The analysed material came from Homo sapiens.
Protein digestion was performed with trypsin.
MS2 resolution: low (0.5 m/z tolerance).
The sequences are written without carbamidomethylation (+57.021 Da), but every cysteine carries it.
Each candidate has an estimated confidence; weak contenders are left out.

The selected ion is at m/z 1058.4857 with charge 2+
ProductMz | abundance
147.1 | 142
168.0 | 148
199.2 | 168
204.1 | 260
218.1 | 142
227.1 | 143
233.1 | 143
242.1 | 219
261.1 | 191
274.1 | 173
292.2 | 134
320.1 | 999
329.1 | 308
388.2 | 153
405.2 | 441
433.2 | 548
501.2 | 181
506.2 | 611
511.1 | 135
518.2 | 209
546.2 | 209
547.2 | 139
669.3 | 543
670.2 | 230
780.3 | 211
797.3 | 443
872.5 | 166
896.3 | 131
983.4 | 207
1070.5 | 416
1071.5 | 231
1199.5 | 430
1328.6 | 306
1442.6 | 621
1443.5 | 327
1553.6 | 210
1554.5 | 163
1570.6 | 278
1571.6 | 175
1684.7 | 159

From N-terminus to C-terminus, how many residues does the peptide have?
18 residues.

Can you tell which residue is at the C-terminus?
Lysine, K.

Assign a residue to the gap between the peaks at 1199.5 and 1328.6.
The distance between the peaks is 129.1, which fits the residue mass of glutamate (E), 129.0.

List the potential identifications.
GDFLLQNEESSVQYCQAK - almost certain

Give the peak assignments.
y1	147.1
y2	218.1
a3	292.2
b3	320.1
y3-17	329.1
a4	405.2
b4	433.2
y4	506.2
a5	518.2
b5	546.2
y5	669.3
y5 M+1	670.2
y6-17	780.3
y6	797.3
y7	896.3
y8	983.4
y9	1070.5
y9 M+1	1071.5
y10	1199.5
y11	1328.6
y12	1442.6
y12 M+1	1443.5
y13-17	1553.6
y13-17 M+1	1554.5
y13	1570.6
y13 M+1	1571.6